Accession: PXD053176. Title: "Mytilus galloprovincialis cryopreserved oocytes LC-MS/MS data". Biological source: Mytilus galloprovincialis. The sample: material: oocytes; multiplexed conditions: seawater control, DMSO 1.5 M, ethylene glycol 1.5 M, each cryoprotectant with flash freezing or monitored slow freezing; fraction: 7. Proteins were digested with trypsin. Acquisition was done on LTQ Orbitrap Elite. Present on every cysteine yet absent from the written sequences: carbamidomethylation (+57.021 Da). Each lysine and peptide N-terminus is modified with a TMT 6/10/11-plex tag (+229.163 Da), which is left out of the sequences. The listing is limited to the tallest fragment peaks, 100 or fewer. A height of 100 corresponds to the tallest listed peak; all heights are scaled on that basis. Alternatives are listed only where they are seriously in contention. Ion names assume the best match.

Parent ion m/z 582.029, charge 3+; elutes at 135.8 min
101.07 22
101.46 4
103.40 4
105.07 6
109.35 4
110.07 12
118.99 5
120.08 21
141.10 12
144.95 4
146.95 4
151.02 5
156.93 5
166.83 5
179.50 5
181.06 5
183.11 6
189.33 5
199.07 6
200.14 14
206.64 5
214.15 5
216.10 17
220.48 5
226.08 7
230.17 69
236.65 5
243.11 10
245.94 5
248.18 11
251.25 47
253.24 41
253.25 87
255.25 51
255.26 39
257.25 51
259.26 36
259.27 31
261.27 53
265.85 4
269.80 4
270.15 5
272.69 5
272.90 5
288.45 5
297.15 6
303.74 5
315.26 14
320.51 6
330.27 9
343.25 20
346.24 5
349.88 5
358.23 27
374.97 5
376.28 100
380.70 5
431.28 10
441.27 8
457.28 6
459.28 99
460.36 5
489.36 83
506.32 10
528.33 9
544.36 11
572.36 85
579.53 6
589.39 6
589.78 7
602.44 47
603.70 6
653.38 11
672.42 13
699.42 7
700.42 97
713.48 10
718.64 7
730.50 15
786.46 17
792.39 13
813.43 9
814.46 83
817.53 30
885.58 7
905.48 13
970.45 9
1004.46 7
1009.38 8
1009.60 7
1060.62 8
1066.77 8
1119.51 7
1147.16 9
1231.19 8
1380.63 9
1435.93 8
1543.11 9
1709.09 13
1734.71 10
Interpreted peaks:
y1 +K: 376.28
y2 +I: 489.36
y3 +L: 602.44
y4 +Q: 730.50
y5 +S: 817.53
b1 +Q: 358.23
b2 +T: 459.28
b3 +I: 572.36
b4 +Q: 700.42
b5 +N: 814.46
y4-17: 713.48
b2-18: 441.27
a2: 431.28
a3: 544.36
a4: 672.42
a5: 786.46
immonium Q: 101.07
whole tag: 230.17
Rank 1: QTIQNISQLIK (near certain, 99%)
Molecular formula: C72[13C]8H140N18[15N]2O22
Theoretical neutral mass: 1743.0660 Da
Explained intensity: 46%
Bond coverage: 10 of 10
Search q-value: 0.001
Protein match: carbamoyl-phosphate synthase (glutamine-hydrolyzing) (MGAL_10B013023, A0A8B6BPD6)
Location: 232-242
Species: Mytilus galloprovincialis
Observed mass: 1743.065 Da